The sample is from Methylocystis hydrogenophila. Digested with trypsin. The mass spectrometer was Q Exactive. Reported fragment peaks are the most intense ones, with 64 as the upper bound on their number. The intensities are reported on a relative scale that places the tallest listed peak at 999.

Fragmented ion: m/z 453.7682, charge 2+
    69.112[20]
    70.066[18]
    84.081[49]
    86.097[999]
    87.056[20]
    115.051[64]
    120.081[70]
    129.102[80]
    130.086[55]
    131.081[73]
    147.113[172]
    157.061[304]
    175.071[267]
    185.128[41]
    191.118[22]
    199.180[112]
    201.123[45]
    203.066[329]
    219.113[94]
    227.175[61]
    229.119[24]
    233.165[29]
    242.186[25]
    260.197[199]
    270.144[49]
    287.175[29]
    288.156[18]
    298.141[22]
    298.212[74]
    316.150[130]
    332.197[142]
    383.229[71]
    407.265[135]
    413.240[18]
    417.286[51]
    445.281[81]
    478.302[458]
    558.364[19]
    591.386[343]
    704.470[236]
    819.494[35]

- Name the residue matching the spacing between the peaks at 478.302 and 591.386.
  The gap amounts to 113.084; the matching residue is leucine or isoleucine (L/I) at residue mass 113.084.

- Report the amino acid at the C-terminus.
  Lysine, symbol K.

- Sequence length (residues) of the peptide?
  8 residues long.

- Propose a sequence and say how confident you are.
  SDLIAFLK (confident, 99%)

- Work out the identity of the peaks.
  86.097 -> L/I immonium | 478.302 -> y4 | 591.386 -> y5 | 203.066 -> b2 | 175.071 -> a2 | 704.470 -> y6 | 260.197 -> y2 | 147.113 -> y1 | 332.197 -> internal-IAF | 407.265 -> y3 | 316.150 -> b3 | 199.180 -> internal-LI-CO | 219.113 -> internal-AF | 445.281 -> internal-LIAF | 129.102 -> y1-H2O | 298.212 -> internal-LIA | 120.081 -> F immonium | 227.175 -> internal-LI | 130.086 -> y1-NH3 | 84.081 -> K-NH3 immonium | 201.123 -> internal-DL-CO | 185.128 -> internal-IA | 819.494 -> y7 | 242.186 -> y2-H2O | 229.119 -> internal-DL | 298.141 -> b3-H2O | 191.118 -> internal-AF-CO | 413.240 -> internal-DLIA | 288.156 -> a3

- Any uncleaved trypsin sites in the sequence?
  No, none.

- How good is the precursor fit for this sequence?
  With a calculated m/z of 453.7684, the error comes to -0.4 ppm.

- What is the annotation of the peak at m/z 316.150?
  The identity of the m/z 316.150 peak is b3: the first 3 residues (SDL), charge 1+.